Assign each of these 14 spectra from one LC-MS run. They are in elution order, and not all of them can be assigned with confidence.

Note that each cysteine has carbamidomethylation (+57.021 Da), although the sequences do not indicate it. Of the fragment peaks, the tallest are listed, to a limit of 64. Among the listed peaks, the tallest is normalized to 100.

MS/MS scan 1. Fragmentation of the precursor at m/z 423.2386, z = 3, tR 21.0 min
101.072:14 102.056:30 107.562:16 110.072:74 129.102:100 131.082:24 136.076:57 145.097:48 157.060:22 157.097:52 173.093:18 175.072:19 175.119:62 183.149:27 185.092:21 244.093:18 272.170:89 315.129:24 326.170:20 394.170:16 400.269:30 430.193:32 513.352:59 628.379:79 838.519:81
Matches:
1. PSSSAPIDIKPR (high)
Chemical formula: C55H94N16O18
Explained intensity: 55%
Specificity: one end was not made by the enzyme
Residues the ladder does not order: P1-S2, S3-A5, P6-I7
Marked peaks: 272.170 (y2) | 838.519 (y7) | 628.379 (y5) | 175.119 (y1) | 513.352 (y4) | 157.097 (a2) | 430.193 (b5) | 400.269 (y3) | 157.060 (SS-H2O internal) | 185.092 (b2) | 326.170 (PID internal) | 175.072 (SS internal)

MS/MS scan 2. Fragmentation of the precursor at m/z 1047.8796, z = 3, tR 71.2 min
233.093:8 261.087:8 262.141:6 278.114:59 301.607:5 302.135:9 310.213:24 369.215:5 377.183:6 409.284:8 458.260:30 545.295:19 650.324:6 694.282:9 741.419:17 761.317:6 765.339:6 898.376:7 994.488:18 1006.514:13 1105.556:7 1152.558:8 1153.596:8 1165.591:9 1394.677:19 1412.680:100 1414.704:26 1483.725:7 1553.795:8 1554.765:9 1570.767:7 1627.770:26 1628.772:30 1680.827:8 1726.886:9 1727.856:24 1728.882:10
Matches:
1. GYRDSDAKLPLVVVGSAPYSAGYTQEIQR selected as M+1 (fairly high)
Chemical formula: C139H218N38O45
Explained intensity: 49%
Residues the ladder does not order: G1-D6, A7-L9, P10-V14, P18-Y19, S20-A21, G22-Q25, E26-R29
Marked peaks: 1412.680 (y12) | 1628.772 (y15 M+1) | 1627.770 (y15) | 310.213 (PLV internal) | 545.295 (y4) | 1394.677 (y12-H2O) | 994.488 (y8) | 1006.514 (b9) | 694.282 (b6) | 409.284 (PLVV internal) | 1152.558 (y10) | 1570.767 (y14) | 1483.725 (y13)

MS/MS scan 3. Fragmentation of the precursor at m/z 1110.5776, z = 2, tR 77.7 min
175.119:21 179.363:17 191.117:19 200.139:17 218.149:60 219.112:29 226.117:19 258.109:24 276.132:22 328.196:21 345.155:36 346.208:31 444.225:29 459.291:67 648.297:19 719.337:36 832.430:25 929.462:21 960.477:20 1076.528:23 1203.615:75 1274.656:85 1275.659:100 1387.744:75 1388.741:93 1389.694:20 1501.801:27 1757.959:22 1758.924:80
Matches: no confident match

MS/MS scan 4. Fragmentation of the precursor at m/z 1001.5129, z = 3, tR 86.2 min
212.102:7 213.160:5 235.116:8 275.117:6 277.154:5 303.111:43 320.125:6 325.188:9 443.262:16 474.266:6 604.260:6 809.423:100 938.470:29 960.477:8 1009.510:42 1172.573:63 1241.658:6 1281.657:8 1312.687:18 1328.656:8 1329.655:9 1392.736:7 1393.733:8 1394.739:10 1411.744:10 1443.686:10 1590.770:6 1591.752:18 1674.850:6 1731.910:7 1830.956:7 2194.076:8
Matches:
1. AACLGMVTRPALAVFDGVYAEPHTGLER selected as M+1 (fairly high)
Chemical formula: C132H209N37O39S2
Explained intensity: 78%
Residues the ladder does not order: A1-C3, L4-M6, V7-R9, P10-L12, G17-V18, P22-T24, G25-R28
Marked peaks: 809.423 (y7) | 1172.573 (y10) | 303.111 (b3) | 1009.510 (y9) | 938.470 (y8) | 1312.687 (b13) | 1443.686 (y13) | 1411.744 (b14) | 1394.739 (b14-NH3) | 1329.655 (y12 M+1) | 960.477 (b9) | 1328.656 (y12) | 1393.733 (b14-H2O) | 275.117 (a3) | 1241.658 (b12) | 1590.770 (y14) | 320.125 (FDG internal) | 604.260 (b6) | 474.266 (y4)

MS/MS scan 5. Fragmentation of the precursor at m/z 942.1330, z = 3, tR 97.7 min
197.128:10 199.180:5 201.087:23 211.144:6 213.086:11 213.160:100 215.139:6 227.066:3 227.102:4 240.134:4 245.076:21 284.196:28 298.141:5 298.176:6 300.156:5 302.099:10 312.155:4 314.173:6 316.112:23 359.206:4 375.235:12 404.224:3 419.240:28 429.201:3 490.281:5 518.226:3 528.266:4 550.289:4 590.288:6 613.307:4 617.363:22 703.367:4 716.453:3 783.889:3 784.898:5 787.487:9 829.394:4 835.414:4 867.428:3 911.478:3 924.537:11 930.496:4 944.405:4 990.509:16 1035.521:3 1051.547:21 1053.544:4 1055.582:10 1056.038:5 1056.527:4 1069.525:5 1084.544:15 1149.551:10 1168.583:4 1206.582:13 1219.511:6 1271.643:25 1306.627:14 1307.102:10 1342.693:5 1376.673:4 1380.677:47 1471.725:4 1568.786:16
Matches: not identified

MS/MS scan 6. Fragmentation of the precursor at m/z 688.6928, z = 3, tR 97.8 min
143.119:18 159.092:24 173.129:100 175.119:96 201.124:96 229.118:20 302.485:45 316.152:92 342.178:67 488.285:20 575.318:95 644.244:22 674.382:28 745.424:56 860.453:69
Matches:
1. VNQIGTLTETFDAVSLAQ(deam)R (fairly high)
Chemical formula: C89H146N24O32
Explained intensity: 74%
Residues the ladder does not order: V1-Q3, I4-F11, L16-Q18
Marked peaks: 173.129 (SL-CO internal) | 201.124 (SL internal) | 175.119 (y1) | 575.318 (y5) | 860.453 (y8) | 342.178 (b3) | 745.424 (y7) | 674.382 (y6) | 488.285 (y4)

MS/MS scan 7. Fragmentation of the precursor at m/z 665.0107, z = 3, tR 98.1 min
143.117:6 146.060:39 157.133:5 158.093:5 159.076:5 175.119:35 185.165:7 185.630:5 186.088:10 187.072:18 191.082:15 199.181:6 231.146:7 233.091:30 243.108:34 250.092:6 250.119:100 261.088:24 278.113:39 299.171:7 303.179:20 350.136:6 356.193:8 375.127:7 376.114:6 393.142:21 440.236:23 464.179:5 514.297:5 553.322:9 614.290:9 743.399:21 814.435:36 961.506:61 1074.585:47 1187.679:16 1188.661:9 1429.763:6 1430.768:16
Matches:
1. GQGGAGAQRTGAPAARPQGAGR selected as M+1 (very low)
Marked peaks: 175.119 (y1) | 243.108 (b3) | 303.179 (y3) | 186.088 (b2) | 158.093 (a2)

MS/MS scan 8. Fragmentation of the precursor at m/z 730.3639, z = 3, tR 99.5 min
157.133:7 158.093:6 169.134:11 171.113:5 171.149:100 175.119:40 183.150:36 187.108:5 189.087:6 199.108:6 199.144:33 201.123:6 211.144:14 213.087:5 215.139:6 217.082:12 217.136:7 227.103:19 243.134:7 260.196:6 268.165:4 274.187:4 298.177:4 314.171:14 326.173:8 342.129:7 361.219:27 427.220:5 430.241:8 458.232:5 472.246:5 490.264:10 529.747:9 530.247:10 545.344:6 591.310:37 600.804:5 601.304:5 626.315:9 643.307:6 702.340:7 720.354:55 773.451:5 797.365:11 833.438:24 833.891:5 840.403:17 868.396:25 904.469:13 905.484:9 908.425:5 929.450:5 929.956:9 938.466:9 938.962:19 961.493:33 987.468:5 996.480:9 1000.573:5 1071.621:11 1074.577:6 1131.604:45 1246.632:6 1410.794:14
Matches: no peptide assigned

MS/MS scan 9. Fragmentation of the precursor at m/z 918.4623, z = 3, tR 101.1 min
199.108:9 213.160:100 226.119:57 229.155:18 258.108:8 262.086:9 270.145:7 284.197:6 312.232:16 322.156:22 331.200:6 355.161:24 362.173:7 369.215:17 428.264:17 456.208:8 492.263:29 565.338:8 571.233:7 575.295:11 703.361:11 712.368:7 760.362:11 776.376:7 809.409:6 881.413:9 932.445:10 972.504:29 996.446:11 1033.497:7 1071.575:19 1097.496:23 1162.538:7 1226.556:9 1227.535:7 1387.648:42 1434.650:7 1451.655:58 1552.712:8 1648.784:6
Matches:
1. VLVFDEPTAVLTPQETDELMSIM(ox)R selected as M+3 (medium)
2. VLVFDEPTAVLTPQETDELM(ox)SIMR selected as M+3 (very low)
Too few site-determining ions to place the modification firmly.
Marked peaks under the best match: 213.160 (b2) | 972.504 (b9) | 355.161 (PQE internal) | 322.156 (y2) | 1071.575 (b10) | 369.215 (PTAV internal) | 312.232 (b3) | 703.361 (b6) | 456.208 (TPQE internal) | 270.145 (PTA internal) | 362.173 (VFD internal) | 571.233 (PQETD internal) | 284.197 (AVL internal)

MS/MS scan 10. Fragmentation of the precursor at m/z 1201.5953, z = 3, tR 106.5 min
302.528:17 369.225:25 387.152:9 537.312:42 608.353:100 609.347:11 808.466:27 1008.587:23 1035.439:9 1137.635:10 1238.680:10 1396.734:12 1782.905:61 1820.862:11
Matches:
1. TGIEGWFDEPTTGTITLPSSDGTTETVTVAPAPPR selected as M+1 (fairly high)
Chemical formula: C158H245N39O57
Explained intensity: 89%
Residues the ladder does not order: T1-E9, P10-L17, P18-D21, G22-T23, T26-V27, T28-V29, P31-A32, P33-R35
Marked peaks: 608.353 (y6) | 1782.905 (y18) | 537.312 (y5) | 808.466 (y8) | 369.225 (y3) | 1008.587 (y10) | 1396.734 (y14) | 1238.680 (y12) | 1137.635 (y11) | 387.152 (PSSD internal) | 1035.439 (b9)

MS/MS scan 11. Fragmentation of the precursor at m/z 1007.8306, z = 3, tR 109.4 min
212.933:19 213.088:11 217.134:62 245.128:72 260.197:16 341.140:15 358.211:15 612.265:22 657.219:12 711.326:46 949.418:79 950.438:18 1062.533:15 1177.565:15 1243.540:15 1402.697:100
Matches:
1. DPEGNVVFTNSTPFLPQDNNMSSLGVLK selected as M+1 (low)
Marked peaks: 1402.697 (y13) | 245.128 (PF internal) | 217.134 (PF-CO internal) | 711.326 (b7) | 612.265 (b6) | 260.197 (y2) | 1177.565 (y11) | 1243.540 (b12-H2O) | 358.211 (PFL internal) | 213.088 (b2)

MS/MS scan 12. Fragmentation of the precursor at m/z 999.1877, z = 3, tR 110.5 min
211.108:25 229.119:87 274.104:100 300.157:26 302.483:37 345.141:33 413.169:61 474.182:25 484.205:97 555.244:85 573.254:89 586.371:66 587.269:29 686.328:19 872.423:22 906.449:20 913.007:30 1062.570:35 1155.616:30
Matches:
1. EVSDAALWALDN(deam)PGISREELLEGLIQR (low)
Marked peaks: 274.104 (SDA internal) | 484.205 (b5-H2O) | 573.254 (b6) | 229.119 (b2) | 555.244 (b6-H2O) | 586.371 (y5) | 413.169 (b4-H2O) | 1062.570 (y19^2+) | 345.141 (SDAA internal) | 1155.616 (y20^2+) | 913.007 (y16^2+) | 300.157 (ALD internal) | 211.108 (b2-H2O) | 872.423 (b8) | 686.328 (b7)

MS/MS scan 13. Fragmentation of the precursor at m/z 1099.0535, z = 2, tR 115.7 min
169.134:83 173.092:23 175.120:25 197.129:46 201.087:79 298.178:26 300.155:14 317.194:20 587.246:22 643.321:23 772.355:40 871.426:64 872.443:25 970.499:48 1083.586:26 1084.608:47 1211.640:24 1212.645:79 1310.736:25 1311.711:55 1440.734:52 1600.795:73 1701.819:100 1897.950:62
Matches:
1. AEVPVTCEVQ(deam)LVVEYYAAR (fairly high)
Chemical formula: C98H153N23O32S
Explained intensity: 82%
Residues the ladder does not order: A1-E2, P4-V5, T6-C7
Marked peaks: 1701.819 (y14) | 169.134 (VP-CO internal) | 201.087 (b2) | 1212.645 (y10) | 871.426 (y7) | 1897.950 (y16) | 1311.711 (y11) | 1440.734 (y12) | 970.499 (y8) | 197.129 (VP internal) | 772.355 (y6) | 1083.586 (y9) | 298.178 (PVT internal) | 175.120 (y1) | 173.092 (a2) | 643.321 (y5) | 587.246 (PVTCE internal) | 317.194 (y3) | 300.155 (b3)

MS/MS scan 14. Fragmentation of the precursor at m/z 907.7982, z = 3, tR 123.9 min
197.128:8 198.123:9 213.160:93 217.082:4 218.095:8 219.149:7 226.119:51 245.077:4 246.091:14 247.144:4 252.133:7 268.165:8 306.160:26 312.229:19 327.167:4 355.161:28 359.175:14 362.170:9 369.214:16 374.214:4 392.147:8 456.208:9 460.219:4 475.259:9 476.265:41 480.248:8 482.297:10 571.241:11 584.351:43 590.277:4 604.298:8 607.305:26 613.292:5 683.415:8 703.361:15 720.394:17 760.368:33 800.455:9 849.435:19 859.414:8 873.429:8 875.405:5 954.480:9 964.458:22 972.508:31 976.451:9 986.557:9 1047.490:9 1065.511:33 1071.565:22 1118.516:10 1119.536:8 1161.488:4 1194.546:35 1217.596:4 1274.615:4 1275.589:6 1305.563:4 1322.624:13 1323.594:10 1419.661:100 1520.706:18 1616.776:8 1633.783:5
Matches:
1. VLVFDEPTAVLTPQETDELM(ox)GIMR selected as M+1 (very low)
2. VLVFDEPTAVLTPQETDELMAIMR selected as M+3 (very low)
More than one peptide fits the precursor and some of the fragments.
Marked peaks under the best match: 213.160 (b2) | 476.265 (y4) | 1065.511 (y19-NH3^2+) | 972.508 (b9) | 355.161 (PQE internal) | 306.160 (y2) | 1071.565 (b10) | 312.229 (b3) | 369.214 (PTAV internal) | 703.361 (b6) | 571.241 (PQETD internal) | 482.297 (PTAVL internal) | 362.170 (VFD internal) | 954.480 (b9-H2O) | 475.259 (LVFD internal) | 456.208 (TPQE internal) | 392.147 (FDE internal) | 327.167 (TPQ internal)

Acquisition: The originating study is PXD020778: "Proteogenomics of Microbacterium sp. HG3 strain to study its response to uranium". Species: Microbacterium sp. Sample details: strain: HG3. Enzymatic digestion was performed using trypsin. Mass spectrometer: Q Exactive HF.